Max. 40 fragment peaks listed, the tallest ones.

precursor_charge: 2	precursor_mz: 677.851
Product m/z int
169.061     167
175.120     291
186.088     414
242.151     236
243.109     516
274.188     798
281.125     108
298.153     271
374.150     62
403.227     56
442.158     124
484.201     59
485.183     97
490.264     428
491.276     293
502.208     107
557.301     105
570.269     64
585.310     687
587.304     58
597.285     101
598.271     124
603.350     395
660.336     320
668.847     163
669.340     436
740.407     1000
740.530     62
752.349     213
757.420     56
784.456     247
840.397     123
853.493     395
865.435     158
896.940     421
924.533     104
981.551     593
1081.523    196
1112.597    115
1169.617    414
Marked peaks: y6 740.41; y2 274.19; y11^2 585.31; y9 981.55; b3 243.11; p-NH3^2 669.34; y4 490.26; b2 186.09; y11 1169.62; y5 603.35; y7 853.49; y9^2 491.28; y1 175.12; GAI internal 242.15; b8 752.35; b11 1081.52; b2-NH3 169.06; p-H2O^2 668.85; b9 865.44; b7-NH3 598.27; y10 1112.60; b6 502.21; y8 924.53; b7-H2O 597.29; b6-NH3 485.18; b4 374.15; b6-H2O 484.20; y3 403.23
Suggested sequence: GQGMGAIHLSEVR
Certainty: confident, 99%
Alternatives: -
PTMs: none; Formula: C56H95N19O18S; Observed mass: 1353.687 Da; Order not fixed by the main ion series: G1-Q2

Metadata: Source organism: Homo sapiens. Fragmentation was done with HCD.